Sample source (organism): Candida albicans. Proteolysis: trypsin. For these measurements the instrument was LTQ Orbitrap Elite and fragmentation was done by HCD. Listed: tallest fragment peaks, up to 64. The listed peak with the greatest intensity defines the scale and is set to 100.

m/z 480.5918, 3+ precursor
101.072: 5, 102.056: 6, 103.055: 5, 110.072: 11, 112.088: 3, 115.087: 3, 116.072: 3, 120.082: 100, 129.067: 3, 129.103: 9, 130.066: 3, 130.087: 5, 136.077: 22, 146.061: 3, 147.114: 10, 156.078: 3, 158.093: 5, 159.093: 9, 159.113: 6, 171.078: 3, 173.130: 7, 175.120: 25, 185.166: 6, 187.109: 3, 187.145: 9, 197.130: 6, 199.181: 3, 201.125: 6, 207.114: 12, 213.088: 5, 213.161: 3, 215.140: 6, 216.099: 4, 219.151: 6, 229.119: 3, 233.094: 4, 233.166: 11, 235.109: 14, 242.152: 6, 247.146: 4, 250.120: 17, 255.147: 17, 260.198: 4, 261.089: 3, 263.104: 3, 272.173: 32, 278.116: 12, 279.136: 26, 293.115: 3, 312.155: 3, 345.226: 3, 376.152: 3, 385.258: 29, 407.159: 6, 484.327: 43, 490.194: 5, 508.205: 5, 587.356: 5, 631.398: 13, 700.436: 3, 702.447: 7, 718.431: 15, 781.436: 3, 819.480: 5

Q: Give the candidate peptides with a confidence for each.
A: NYETLTSFVIPR [very strong, 99%]

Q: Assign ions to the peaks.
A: 175.120 -> y1 | 272.173 -> y2 | 385.258 -> y3 | 484.327 -> y4 | 631.398 -> y5 | 718.431 -> y6 | 819.480 -> y7 | 278.116 -> b2 | 407.159 -> b3 | 508.205 -> b4 | 158.093 -> y1-NH3 | 255.147 -> y2-NH3 | 261.089 -> b2-NH3 | 490.194 -> b4-H2O | 250.120 -> a2 | 185.166 -> internal-VI-CO | 187.145 -> internal-TL-CO | 197.130 -> internal-TL-H2O | 207.114 -> internal-SF-CO | 213.161 -> internal-VI | 215.140 -> internal-TL | 219.151 -> internal-FV-CO | 235.109 -> internal-SF | 247.146 -> internal-FV | 293.115 -> internal-YE | 102.056 -> E immonium | 112.088 -> R-NH3 immonium | 120.082 -> F immonium | 136.077 -> Y immonium

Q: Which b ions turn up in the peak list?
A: b2, b3 and b4.